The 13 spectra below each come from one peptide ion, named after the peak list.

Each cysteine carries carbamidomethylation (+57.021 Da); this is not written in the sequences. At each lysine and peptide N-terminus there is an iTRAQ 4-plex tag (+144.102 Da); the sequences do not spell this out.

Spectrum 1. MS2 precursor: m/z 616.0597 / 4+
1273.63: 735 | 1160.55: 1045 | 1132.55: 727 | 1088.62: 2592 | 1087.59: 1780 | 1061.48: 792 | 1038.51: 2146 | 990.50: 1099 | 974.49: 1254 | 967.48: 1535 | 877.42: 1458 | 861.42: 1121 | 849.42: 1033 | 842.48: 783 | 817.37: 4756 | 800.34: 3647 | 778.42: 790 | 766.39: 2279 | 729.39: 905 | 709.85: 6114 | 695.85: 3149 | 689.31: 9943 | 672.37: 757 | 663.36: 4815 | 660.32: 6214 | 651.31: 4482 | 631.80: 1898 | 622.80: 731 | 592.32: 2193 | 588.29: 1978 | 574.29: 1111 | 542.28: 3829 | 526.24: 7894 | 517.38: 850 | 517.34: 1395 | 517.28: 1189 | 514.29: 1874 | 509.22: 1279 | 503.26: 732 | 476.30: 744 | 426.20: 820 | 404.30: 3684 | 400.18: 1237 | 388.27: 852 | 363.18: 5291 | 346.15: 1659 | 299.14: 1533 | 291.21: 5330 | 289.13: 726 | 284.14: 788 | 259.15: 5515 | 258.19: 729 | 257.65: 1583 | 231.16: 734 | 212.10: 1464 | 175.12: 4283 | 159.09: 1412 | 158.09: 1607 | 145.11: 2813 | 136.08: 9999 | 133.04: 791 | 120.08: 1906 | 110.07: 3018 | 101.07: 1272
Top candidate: NPWPNVDAHSGVLLQYYGMR
ID confidence: almost certain
Modified residues: only the fixed ones
Theoretical neutral mass: 2460.2130 Da
Intensity explained: 68%
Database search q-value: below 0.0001
From protein: Citrate synthase (Csl, Q80X68)
Location: 396-415
Residues whose order the peaks leave open: P2-W3, P4-D7, G18-M19
Ion assignments:
* 101.07 = Imm-Q
* 110.07 = Imm-H
* 136.08 = Imm-Y
* 145.11 = tag ion
* 158.09 = y1-NH3
* 159.09 = Imm-W
* 175.12 = y1
* 212.10 = int. PN
* 231.16 = a1
* 259.15 = b1
* 284.14 = int. PW
* 289.13 = y2-NH3
* 346.15 = y3-NH3
* 363.18 = y3
* 400.18 = int. NVDA
* 426.20 = int. PNVD
* 509.22 = y4-NH3
* 514.29 = a3
* 526.24 = y4
* 542.28 = b3
* 588.29 = b9++
* 622.80 = b10-H2O++
* 631.80 = b10++
* 651.31 = b11-H2O++
* 660.32 = b11++
* 689.31 = y5
* 709.85 = b12++
* 766.39 = b13++
* 800.34 = y6-NH3
* 817.37 = y6
* 967.48 = b7
* 1038.51 = b8

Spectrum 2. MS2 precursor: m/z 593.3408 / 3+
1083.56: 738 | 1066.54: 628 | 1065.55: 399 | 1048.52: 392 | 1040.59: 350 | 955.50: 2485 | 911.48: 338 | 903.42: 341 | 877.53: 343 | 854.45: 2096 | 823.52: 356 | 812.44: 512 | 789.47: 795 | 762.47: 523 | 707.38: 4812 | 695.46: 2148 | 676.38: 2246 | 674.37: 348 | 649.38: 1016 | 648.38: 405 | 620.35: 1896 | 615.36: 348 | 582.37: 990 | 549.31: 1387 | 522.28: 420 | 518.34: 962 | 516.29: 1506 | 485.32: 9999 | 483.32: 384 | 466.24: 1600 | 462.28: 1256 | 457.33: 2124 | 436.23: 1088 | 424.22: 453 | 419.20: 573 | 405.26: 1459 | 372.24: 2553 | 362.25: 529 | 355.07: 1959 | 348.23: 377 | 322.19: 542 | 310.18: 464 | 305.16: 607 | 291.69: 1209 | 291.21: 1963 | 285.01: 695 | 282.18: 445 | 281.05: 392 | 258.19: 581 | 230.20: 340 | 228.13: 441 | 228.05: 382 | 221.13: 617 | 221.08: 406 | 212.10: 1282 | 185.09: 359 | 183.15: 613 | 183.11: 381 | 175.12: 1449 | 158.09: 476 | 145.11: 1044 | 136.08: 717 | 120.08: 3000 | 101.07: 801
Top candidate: INLPIQTFSALNFR
ID confidence: almost certain
Modified residues: only the fixed ones
Theoretical neutral mass: 1777.0008 Da
Intensity explained: 60%
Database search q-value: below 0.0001
From protein: Desmin (Des, P31001)
Location: 415-428
Residues whose order the peaks leave open: none
Ion assignments:
* 101.07 = Imm-Q
* 120.08 = Imm-F
* 145.11 = tag ion
* 158.09 = y1-NH3
* 175.12 = y1
* 228.13 = int. NL
* 230.20 = a1
* 258.19 = b1
* 305.16 = y2-NH3
* 322.19 = y2
* 372.24 = b2
* 419.20 = y3-NH3
* 436.23 = y3
* 457.33 = a3
* 485.32 = b3
* 549.31 = y4
* 582.37 = b4
* 620.35 = y5
* 695.46 = b5
* 707.38 = y6
* 823.52 = b6
* 854.45 = y7
* 955.50 = y8
* 1065.55 = y9-H2O
* 1066.54 = y9-NH3
* 1083.56 = y9

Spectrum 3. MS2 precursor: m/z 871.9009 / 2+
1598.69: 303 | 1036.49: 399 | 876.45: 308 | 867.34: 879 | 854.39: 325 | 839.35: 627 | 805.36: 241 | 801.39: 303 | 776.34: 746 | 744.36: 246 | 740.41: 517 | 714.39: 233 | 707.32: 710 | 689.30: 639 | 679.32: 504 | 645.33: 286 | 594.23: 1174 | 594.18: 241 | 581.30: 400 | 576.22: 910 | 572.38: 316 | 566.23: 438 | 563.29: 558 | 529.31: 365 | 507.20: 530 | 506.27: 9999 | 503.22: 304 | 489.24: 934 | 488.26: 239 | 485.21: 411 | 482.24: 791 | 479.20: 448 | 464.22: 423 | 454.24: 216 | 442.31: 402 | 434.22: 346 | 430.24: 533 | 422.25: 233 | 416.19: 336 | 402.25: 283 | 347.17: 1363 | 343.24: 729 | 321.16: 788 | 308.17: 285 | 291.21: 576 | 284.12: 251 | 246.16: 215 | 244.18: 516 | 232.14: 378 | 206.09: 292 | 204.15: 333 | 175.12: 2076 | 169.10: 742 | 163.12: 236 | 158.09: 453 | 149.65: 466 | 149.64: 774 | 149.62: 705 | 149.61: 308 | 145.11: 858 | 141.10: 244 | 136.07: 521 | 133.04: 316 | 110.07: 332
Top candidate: SDCSLCLAADPAYR
ID confidence: almost certain
Modified residues: only the fixed ones
Theoretical neutral mass: 1741.7885 Da
Intensity explained: 65%
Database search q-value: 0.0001
Residues whose order the peaks leave open: L7-D10, P11-Y13
Ion assignments:
* 133.04 = Imm-C(cam)
* 136.07 = Imm-Y
* 141.10 = int. PA-CO
* 145.11 = tag ion
* 158.09 = y1-NH3
* 169.10 = int. PA
* 175.12 = y1
* 204.15 = a1
* 232.14 = b1
* 284.12 = int. ADP
* 321.16 = y2-NH3
* 347.17 = b2
* 479.20 = a3
* 488.26 = y4-H2O
* 489.24 = y4-NH3
* 506.27 = y4
* 507.20 = b3
* 566.23 = a4
* 576.22 = b4-H2O
* 594.23 = b4
* 679.32 = a5
* 689.30 = b5-H2O
* 707.32 = b5
* 839.35 = a6
* 867.34 = b6
* 876.45 = y8
* 1036.49 = y9

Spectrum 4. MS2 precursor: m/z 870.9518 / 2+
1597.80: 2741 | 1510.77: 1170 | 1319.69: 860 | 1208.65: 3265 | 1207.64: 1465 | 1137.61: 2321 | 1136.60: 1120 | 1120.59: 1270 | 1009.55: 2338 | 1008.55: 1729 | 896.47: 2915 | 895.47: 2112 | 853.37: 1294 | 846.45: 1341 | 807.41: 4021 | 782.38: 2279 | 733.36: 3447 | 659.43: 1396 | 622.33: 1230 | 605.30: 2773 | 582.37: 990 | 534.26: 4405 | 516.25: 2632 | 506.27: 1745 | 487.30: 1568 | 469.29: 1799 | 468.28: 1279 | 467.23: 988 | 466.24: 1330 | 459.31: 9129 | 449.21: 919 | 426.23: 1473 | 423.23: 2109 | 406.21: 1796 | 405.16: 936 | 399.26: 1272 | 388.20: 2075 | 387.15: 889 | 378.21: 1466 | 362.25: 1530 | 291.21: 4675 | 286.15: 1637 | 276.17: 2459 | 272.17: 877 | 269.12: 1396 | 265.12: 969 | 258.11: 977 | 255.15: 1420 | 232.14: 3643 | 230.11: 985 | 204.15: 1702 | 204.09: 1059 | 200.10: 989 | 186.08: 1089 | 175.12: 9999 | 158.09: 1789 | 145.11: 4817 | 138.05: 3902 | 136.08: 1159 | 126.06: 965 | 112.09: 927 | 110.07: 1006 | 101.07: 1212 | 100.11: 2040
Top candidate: SSSQAQILSTQYQR
ID confidence: almost certain
Modified residues: only the fixed ones
Theoretical neutral mass: 1739.8924 Da
Intensity explained: 45%
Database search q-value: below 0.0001
From protein: Golgb1 protein (Golgb1, B2RWW2)
Location: 2973-2986
Residues whose order the peaks leave open: S9-Q11, Y12-Q13
Ion assignments:
* 101.07 = Imm-Q
* 112.09 = Imm-R-NH3
* 136.08 = Imm-Y
* 145.11 = tag ion
* 158.09 = y1-NH3
* 175.12 = y1
* 204.15 = a1
* 232.14 = b1
* 286.15 = y2-NH3
* 378.21 = a3
* 388.20 = b3-H2O
* 406.21 = b3
* 449.21 = y3-NH3
* 466.24 = y3
* 506.27 = a4
* 516.25 = b4-H2O
* 534.26 = b4
* 605.30 = b5
* 733.36 = b6
* 782.38 = y6
* 846.45 = b7
* 895.47 = y7
* 1008.55 = y8
* 1136.60 = y9
* 1207.64 = y10

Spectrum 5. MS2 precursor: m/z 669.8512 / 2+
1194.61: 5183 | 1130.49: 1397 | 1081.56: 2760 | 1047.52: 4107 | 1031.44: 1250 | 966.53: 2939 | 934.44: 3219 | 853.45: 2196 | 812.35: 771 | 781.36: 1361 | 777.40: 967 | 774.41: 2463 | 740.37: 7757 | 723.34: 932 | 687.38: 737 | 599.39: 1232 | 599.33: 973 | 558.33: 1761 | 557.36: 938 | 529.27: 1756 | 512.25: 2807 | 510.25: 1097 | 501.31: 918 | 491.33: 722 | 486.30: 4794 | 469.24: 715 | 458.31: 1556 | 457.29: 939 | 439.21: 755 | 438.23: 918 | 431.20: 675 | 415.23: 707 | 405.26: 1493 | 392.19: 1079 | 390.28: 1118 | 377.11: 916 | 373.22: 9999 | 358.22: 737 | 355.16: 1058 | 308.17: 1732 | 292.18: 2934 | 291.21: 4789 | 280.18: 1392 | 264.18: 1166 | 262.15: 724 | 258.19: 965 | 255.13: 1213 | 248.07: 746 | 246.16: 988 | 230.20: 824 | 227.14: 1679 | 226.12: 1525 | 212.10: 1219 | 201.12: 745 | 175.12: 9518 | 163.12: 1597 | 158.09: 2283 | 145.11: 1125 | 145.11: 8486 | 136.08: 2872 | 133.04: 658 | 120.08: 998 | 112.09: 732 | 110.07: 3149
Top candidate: FLCSELQAAR
ID confidence: almost certain
Modified residues: only the fixed ones
Theoretical neutral mass: 1337.6884 Da
Intensity explained: 33%
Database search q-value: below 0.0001
From protein: Family with sequence similarity 98, member C (Fam98c, E9PYD1)
Location: 109-118
Residues whose order the peaks leave open: L6-A8
Ion assignments:
* 112.09 = Imm-R-NH3
* 120.08 = Imm-F
* 133.04 = Imm-C(cam)
* 145.11 = tag ion
* 158.09 = y1-NH3
* 175.12 = y1
* 246.16 = y2
* 264.18 = a1
* 292.18 = b1
* 377.11 = int. CSE
* 405.26 = b2
* 558.33 = y5
* 687.38 = y6
* 774.41 = y7
* 781.36 = b5
* 934.44 = y8
* 1047.52 = y9

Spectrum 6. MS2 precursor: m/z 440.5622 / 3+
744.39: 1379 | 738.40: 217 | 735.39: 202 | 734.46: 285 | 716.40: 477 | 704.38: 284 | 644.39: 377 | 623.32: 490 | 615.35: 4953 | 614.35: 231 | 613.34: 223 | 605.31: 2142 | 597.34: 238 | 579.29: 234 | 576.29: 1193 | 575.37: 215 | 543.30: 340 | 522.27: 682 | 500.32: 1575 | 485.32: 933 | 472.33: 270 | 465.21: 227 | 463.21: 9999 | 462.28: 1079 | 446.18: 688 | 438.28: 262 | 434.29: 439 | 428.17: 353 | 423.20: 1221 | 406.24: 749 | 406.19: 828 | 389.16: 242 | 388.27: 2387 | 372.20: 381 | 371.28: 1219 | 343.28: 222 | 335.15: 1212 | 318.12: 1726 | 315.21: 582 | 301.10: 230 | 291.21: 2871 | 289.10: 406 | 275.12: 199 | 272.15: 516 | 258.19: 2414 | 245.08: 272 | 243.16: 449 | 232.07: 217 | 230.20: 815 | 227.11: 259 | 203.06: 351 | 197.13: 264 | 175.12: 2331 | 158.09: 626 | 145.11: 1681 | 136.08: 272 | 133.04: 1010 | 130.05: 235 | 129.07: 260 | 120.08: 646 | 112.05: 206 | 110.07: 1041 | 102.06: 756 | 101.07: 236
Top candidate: LIEDEIGACR
ID confidence: almost certain
Modified residues: only the fixed ones
Theoretical neutral mass: 1318.6673 Da
Intensity explained: 63%
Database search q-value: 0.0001
From protein: Beta-defensin 42 (Defb48, Q3UW22)
Location: 45-54
Residues whose order the peaks leave open: none
Ion assignments:
* 101.07 = int. GA-CO
* 102.06 = Imm-E
* 129.07 = int. GA
* 133.04 = Imm-C(cam)
* 145.11 = tag ion
* 158.09 = y1-NH3
* 175.12 = y1
* 230.20 = a1
* 232.07 = int. AC
* 245.08 = int. ED
* 258.19 = b1
* 289.10 = int. GAC
* 318.12 = y2-NH3
* 335.15 = y2
* 343.28 = a2
* 371.28 = b2
* 389.16 = y3-NH3
* 406.19 = y3
* 446.18 = y4-NH3
* 463.21 = y4
* 472.33 = a3
* 500.32 = b3
* 576.29 = y5
* 597.34 = b4-H2O
* 615.35 = b4
* 716.40 = a5
* 744.39 = b5

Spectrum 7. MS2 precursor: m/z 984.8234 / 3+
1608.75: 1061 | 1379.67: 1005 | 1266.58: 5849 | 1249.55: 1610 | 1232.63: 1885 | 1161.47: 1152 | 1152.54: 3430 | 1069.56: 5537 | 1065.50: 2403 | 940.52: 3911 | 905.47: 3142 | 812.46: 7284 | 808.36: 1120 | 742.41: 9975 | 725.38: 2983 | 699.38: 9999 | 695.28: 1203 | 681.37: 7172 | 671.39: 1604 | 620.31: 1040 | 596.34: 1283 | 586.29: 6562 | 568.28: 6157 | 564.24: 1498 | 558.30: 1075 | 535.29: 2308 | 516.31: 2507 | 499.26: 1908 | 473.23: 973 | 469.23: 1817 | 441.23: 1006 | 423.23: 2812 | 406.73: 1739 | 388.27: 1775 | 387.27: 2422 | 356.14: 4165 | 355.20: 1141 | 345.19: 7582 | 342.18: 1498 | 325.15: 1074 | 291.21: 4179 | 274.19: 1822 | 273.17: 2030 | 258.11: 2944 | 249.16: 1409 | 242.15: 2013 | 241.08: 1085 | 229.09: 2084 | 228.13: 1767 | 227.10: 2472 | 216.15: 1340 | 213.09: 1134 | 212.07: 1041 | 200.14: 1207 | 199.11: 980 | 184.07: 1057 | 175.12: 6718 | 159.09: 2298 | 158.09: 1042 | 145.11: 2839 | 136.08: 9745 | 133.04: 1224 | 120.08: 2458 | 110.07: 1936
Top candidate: AEPGSILQEYINNINSCYPEEIVR
ID confidence: almost certain
Modified residues: only the fixed ones
Theoretical neutral mass: 2951.4457 Da
Intensity explained: 79%
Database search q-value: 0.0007
From protein: Sperm-associated antigen 6 (Spag6, Q3V0U9)
Location: 464-487
Residues whose order the peaks leave open: P3-G4, I11-N13, P19-E20
Ion assignments:
* 133.04 = Imm-C(cam)
* 136.08 = Imm-Y
* 145.11 = tag ion
* 158.09 = y1-NH3
* 175.12 = y1
* 199.11 = int. EP-CO
* 200.14 = int. IN-CO
* 216.15 = b1
* 227.10 = int. EP
* 228.13 = int. IN
* 229.09 = int. NN
* 242.15 = int. LQ
* 258.11 = int. QE
* 274.19 = y2
* 342.18 = int. INN
* 345.19 = b2
* 355.20 = int. PGSI
* 356.14 = int. PEE
* 387.27 = y3
* 469.23 = int. PEEI
* 499.26 = b4
* 516.31 = y4
* 558.30 = a5
* 568.28 = b5-H2O
* 586.29 = b5
* 596.34 = int. PGSILQ
* 671.39 = a6
* 681.37 = b6-H2O
* 699.38 = b6
* 725.38 = y6-NH3
* 742.41 = y6
* 812.46 = b7
* 905.47 = y7
* 940.52 = b8
* 1065.50 = y8
* 1069.56 = b9
* 1152.54 = y9
* 1232.63 = b10
* 1249.55 = y10-NH3
* 1266.58 = y10
* 1379.67 = y11

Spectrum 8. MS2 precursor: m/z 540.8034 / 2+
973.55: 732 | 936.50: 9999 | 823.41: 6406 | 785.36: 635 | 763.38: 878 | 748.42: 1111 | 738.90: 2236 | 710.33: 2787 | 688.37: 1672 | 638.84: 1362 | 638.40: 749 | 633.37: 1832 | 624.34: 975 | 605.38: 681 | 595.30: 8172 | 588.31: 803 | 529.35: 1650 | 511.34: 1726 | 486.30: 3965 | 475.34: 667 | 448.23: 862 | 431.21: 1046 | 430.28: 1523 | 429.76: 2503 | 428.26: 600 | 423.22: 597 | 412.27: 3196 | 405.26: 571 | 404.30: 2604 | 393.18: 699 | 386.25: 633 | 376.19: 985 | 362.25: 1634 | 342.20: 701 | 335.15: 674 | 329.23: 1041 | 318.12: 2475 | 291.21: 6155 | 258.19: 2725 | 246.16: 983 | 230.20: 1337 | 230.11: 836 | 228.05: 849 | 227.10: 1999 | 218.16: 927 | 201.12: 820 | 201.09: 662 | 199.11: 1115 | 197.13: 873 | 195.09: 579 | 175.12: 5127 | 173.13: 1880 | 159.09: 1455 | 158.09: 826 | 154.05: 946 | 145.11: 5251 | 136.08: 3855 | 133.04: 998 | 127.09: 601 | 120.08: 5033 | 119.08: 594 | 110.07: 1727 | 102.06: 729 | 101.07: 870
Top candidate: LLDFLCR
ID confidence: almost certain
Modified residues: only the fixed ones
Theoretical neutral mass: 1079.5919 Da
Intensity explained: 42%
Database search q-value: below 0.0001
From protein: Serine/threonine-protein phosphatase 6 regulatory subunit 2 (Ppp6r2, Q8R3Q2)
Location: 44-50
Residues whose order the peaks leave open: none
Ion assignments:
* 120.08 = Imm-F
* 133.04 = Imm-C(cam)
* 145.11 = tag ion
* 158.09 = y1-NH3
* 175.12 = y1
* 230.20 = a1
* 258.19 = b1
* 318.12 = y2-NH3
* 335.15 = y2
* 376.19 = int. LDF
* 431.21 = y3-NH3
* 448.23 = y3
* 486.30 = b3
* 595.30 = y4
* 605.38 = a4
* 633.37 = b4
* 710.33 = y5
* 823.41 = y6

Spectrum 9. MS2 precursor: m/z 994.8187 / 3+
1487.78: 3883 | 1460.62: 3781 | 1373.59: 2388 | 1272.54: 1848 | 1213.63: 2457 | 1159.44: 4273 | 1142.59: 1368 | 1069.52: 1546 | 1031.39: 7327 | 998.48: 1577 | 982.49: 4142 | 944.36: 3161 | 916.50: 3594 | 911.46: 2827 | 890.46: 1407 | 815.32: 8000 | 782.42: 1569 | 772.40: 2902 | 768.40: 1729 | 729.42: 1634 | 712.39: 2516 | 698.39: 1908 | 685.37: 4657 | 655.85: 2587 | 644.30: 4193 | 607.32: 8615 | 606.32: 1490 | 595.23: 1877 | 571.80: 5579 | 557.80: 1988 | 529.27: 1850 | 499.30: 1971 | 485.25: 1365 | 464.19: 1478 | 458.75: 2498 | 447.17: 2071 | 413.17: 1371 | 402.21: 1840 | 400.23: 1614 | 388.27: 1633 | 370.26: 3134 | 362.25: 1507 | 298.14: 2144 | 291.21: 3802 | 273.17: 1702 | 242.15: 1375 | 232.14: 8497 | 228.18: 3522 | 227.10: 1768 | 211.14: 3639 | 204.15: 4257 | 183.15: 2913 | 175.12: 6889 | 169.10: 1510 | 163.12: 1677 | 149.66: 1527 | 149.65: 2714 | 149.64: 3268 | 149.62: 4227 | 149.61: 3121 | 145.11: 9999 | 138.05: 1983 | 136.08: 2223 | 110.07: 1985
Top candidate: SPAEDKPEAPLVSTLQSEGYMCER
ID confidence: almost certain
Modified residues: only the fixed ones
Theoretical neutral mass: 2981.4354 Da
Intensity explained: 68%
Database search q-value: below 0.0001
From protein: Golgi-associated RAB2B interactor protein 3 (Garin3, Q5STT6)
Location: 464-487
Residues whose order the peaks leave open: P2-A3, P7-E8, G19-Y20, C22-E23
Ion assignments:
* 136.08 = Imm-Y
* 145.11 = tag ion
* 169.10 = int. PA
* 175.12 = y1
* 183.15 = int. PL-CO
* 204.15 = a1
* 211.14 = int. PL
* 227.10 = int. PE
* 232.14 = b1
* 242.15 = int. LQ
* 298.14 = int. PAE
* 370.26 = int. KP
* 400.23 = b3
* 413.17 = int. PAED
* 447.17 = y3-NH3
* 458.75 = b6++
* 464.19 = y3
* 499.30 = int. KPE
* 529.27 = b4
* 571.80 = b8++
* 595.23 = y4
* 607.32 = b9++
* 644.30 = b5
* 655.85 = b10++
* 685.37 = int. PAEDK
* 712.39 = b11++
* 782.42 = int. PAEDKP
* 815.32 = y6
* 916.50 = b6
* 944.36 = y7
* 1031.39 = y8
* 1142.59 = b8
* 1159.44 = y9
* 1213.63 = b9
* 1272.54 = y10
* 1373.59 = y11
* 1460.62 = y12

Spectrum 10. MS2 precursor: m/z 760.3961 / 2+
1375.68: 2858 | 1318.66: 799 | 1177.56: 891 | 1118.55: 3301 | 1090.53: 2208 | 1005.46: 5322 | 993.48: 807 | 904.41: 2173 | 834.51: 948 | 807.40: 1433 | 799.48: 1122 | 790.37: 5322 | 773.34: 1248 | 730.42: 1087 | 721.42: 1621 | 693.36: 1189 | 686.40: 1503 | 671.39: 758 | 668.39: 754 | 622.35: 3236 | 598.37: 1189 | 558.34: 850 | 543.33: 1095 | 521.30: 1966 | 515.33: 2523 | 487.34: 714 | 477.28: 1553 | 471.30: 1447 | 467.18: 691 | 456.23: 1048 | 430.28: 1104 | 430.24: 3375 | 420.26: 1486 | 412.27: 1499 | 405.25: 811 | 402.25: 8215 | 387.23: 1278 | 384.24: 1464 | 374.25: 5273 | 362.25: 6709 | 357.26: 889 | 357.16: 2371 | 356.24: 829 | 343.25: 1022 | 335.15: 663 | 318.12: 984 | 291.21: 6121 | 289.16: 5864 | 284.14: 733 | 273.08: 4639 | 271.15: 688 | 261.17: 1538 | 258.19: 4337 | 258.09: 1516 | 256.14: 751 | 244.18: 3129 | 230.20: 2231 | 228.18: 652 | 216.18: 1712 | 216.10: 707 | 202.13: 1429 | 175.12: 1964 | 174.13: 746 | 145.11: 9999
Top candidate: GSIITNPCVVCR
ID confidence: almost certain
Modified residues: only the fixed ones
Theoretical neutral mass: 1518.7769 Da
Intensity explained: 48%
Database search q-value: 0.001
From protein: DnaJ homolog subfamily A member 3, mitochondrial (Dnaja3, Q99M87)
Location: 282-293
Residues whose order the peaks leave open: P7-V10
Ion assignments:
* 145.11 = tag ion
* 174.13 = a1
* 175.12 = y1
* 202.13 = b1
* 261.17 = a2
* 271.15 = b2-H2O
* 289.16 = b2
* 318.12 = y2-NH3
* 335.15 = y2
* 357.16 = int. PCV
* 374.25 = a3
* 384.24 = b3-H2O
* 402.25 = b3
* 456.23 = int. PCVV
* 487.34 = a4
* 515.33 = b4
* 598.37 = b5-H2O
* 730.42 = b6
* 773.34 = y6-NH3
* 790.37 = y6
* 904.41 = y7
* 1005.46 = y8
* 1118.55 = y9
* 1318.66 = y11

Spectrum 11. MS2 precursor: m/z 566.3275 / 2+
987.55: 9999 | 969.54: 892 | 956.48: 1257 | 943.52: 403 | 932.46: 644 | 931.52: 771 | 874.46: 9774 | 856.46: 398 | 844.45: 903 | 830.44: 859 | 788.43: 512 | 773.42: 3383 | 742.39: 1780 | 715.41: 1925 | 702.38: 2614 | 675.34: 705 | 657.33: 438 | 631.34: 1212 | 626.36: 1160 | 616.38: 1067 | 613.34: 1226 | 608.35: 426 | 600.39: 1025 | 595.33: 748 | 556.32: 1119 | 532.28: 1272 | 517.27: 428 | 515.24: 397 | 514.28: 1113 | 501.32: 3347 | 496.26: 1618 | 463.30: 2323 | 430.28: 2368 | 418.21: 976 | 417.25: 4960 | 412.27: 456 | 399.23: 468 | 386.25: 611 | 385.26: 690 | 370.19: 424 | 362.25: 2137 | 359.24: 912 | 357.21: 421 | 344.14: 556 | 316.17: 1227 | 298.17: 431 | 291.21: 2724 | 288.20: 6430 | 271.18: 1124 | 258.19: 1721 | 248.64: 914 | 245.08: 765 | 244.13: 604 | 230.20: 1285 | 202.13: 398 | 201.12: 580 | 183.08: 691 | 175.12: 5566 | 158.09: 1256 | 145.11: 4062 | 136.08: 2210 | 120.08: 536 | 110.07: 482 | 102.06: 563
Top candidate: LTAAVDELR
ID confidence: almost certain
Modified residues: only the fixed ones
Theoretical neutral mass: 1130.6417 Da
Intensity explained: 57%
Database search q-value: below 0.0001
From protein: Peroxisomal trans-2-enoyl-CoA reductase (Pecr, Q99MZ7)
Location: 55-63
Residues whose order the peaks leave open: none
Ion assignments:
* 102.06 = Imm-E
* 145.11 = tag ion
* 158.09 = y1-NH3
* 175.12 = y1
* 230.20 = a1
* 244.13 = int. TAA
* 245.08 = int. DE
* 258.19 = b1
* 271.18 = y2-NH3
* 288.20 = y2
* 316.17 = y5++
* 344.14 = int. VDE
* 359.24 = b2
* 399.23 = y3-H2O
* 412.27 = b3-H2O
* 417.25 = y3
* 430.28 = b3
* 501.32 = b4
* 515.24 = y4-NH3
* 600.39 = b5
* 631.34 = y5
* 702.38 = y6
* 715.41 = b6
* 773.42 = y7
* 844.45 = b7
* 856.46 = y8-H2O
* 874.46 = y8

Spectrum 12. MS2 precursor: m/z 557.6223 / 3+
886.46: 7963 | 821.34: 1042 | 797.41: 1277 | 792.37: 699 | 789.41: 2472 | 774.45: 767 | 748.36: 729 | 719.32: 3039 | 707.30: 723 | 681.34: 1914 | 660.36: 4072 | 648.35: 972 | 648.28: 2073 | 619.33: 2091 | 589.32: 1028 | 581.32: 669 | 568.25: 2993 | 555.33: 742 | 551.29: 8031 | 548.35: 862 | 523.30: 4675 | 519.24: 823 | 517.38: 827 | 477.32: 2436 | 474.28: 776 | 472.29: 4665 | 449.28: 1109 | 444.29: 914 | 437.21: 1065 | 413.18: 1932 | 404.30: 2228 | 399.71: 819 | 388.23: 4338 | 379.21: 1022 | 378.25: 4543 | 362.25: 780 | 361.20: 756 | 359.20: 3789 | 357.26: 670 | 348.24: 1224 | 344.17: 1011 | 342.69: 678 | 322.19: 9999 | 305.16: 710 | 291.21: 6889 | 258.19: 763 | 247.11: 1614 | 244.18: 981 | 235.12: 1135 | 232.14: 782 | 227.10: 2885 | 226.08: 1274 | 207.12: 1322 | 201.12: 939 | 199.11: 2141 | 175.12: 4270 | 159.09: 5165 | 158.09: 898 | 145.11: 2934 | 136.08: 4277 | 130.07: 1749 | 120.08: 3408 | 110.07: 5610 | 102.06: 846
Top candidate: SVGYPHPEWIWR
ID confidence: almost certain
Modified residues: only the fixed ones
Theoretical neutral mass: 1669.8487 Da
Intensity explained: 42%
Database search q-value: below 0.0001
From protein: Neuroplastin (Nptn, P97300)
Location: 260-271
Residues whose order the peaks leave open: V2-G3
Ion assignments:
* 102.06 = Imm-E
* 110.07 = Imm-H
* 136.08 = Imm-Y
* 145.11 = tag ion
* 158.09 = y1-NH3
* 159.09 = Imm-W
* 175.12 = y1
* 232.14 = b1
* 344.17 = y2-NH3
* 361.20 = y2
* 388.23 = b3
* 413.18 = int. PEW
* 474.28 = y3
* 523.30 = a4
* 551.29 = b4
* 648.35 = b5
* 660.36 = y4
* 789.41 = y5
* 886.46 = y6

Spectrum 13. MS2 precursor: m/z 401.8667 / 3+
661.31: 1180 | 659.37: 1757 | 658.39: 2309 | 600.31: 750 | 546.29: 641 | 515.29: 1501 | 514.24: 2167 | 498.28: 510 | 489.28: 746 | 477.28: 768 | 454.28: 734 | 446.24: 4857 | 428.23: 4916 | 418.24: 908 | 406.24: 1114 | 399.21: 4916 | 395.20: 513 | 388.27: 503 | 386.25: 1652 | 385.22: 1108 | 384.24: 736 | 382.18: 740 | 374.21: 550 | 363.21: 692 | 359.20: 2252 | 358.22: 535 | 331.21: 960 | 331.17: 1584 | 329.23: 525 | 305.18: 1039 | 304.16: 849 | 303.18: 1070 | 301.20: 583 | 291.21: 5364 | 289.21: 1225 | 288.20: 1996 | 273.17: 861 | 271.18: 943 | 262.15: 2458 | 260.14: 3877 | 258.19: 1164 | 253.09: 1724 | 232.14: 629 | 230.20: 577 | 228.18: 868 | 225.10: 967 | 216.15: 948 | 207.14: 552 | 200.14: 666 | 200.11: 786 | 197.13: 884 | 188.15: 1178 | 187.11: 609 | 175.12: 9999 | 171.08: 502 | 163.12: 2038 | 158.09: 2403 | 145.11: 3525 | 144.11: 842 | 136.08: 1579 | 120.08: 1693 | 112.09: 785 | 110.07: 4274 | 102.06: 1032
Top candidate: DVSPFDHSR
ID confidence: almost certain
Modified residues: only the fixed ones
Theoretical neutral mass: 1202.5802 Da
Intensity explained: 55%
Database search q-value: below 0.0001
From protein: Tyrosine-protein phosphatase non-receptor type 1 (Ptpn1, P35821)
Location: 48-56
Residues whose order the peaks leave open: none
Ion assignments:
* 110.07 = Imm-H
* 112.09 = Imm-R-NH3
* 120.08 = Imm-F
* 145.11 = tag ion
* 158.09 = y1-NH3
* 175.12 = y1
* 187.11 = int. VS
* 200.11 = y3++
* 225.10 = int. HS
* 232.14 = a1
* 253.09 = int. DH
* 260.14 = b1
* 262.15 = y2
* 331.21 = a2
* 359.20 = b2
* 382.18 = y3-NH3
* 399.21 = y3
* 418.24 = a3
* 428.23 = b3-H2O
* 446.24 = b3
* 514.24 = y4
* 661.31 = y5

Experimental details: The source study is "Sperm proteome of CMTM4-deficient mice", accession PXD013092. The material is from Mus musculus. Experimental condition: material: sperm; itraq mix: Cmtm4 knockout and wild type. Protease: trypsin. Instrument for these spectra: Q Exactive.